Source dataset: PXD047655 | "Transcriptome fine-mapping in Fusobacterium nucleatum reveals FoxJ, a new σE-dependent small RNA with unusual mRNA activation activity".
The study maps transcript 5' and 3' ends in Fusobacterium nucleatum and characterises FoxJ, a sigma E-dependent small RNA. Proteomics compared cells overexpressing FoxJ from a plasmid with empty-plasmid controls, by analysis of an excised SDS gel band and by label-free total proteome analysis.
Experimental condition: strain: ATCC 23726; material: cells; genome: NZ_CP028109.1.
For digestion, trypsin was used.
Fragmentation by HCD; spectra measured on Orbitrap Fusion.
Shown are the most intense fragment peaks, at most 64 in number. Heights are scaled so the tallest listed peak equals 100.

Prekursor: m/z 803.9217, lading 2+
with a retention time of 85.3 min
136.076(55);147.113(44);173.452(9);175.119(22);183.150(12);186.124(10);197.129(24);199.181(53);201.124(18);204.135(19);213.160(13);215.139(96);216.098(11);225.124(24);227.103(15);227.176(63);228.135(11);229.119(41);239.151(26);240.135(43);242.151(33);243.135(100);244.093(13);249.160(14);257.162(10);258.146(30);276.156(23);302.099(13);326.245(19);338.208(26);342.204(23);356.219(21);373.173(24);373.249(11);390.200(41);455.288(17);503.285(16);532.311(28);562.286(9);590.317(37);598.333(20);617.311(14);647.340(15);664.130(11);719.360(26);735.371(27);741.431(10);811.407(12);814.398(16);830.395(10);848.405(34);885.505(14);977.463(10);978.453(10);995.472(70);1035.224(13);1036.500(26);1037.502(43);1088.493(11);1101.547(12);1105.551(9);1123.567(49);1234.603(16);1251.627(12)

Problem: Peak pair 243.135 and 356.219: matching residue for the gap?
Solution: A difference of 113.084 is observed; it matches leucine or isoleucine (L/I), residue mass 113.084.

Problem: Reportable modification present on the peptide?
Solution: No modification to report.

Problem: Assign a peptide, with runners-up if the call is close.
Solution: ELLQKFEESLNEK - almost certain, 99%

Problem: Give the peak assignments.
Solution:
y1 147.113
y2 276.156
y3 390.200
y4 503.285
y5 590.317
y6 719.360
y7 848.405
y8 995.472
y9 1123.567
y9 2+ 562.286
y10 1251.627
b2 243.135
b3 356.219
y2-H2O 258.146
y3-NH3 373.173
y7-H2O 830.395
y8-H2O 977.463
y8-NH3 978.453
y9-H2O 1105.551
y10-NH3 1234.603
y10-H2O 2+ 617.311
b2-H2O 225.124
b3-H2O 338.208
b6-H2O 741.431
a2 215.139
internal LL-CO 199.181
internal SL 201.124
internal NE-CO 216.098
internal LL 227.176
internal LN 228.135
internal LQ 242.151
internal NE 244.093
internal QK 257.162

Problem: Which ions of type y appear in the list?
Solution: y1, y2, y3, y4, y5, y6, y7, y8, y9 and y10.

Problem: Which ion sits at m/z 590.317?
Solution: m/z 590.317 = y5; the last 5 residues (SLNEK), charge 1+.